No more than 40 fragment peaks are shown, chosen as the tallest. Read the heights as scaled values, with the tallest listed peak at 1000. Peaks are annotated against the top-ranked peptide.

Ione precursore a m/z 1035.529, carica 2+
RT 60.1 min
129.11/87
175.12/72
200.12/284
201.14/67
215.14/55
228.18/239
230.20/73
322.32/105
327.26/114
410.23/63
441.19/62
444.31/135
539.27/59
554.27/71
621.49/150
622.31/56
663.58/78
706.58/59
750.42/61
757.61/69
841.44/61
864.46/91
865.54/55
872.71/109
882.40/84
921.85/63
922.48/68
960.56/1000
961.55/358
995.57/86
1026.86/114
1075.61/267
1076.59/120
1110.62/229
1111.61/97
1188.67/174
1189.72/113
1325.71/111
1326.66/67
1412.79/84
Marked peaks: {"y1": 175.12, "a2": 200.12, "b2": 228.18, "y2": 322.32, "b3": 327.26, "b4-H2O": 410.23, "b5-H2O": 539.27, "y5": 621.49, "y5 13C": 622.31, "y11++": 663.58, "y6": 750.42, "y13++": 757.61, "b8-H2O": 864.46, "b8-H2O 13C": 865.54, "y15++": 872.71, "b8": 882.40, "y8": 960.56, "y8 13C": 961.55, "b9": 995.57, "precursor-H2O++": 1026.86, "y9": 1075.61, "y9 13C": 1076.59, "b10": 1110.62, "b10 13C": 1111.61, "y10": 1188.67, "y10 13C": 1189.72, "y11": 1325.71, "y11 13C": 1326.66, "y12": 1412.79}
First choice: [+57.0215]-GLVTETSHLDPIEGIEFR [70%]
Measured neutral mass: 2069.043 Da

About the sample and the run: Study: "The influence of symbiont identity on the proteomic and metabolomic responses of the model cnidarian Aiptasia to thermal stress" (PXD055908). This one is from Exaiptasia diaphana. The sample: material: host tissue fraction (symbionts removed). Protein cleavage by trypsin. Which instrument and fragmentation? Orbitrap Fusion Lumos and HCD. Fragments were measured at unit resolution, so match them within 0.5 m/z.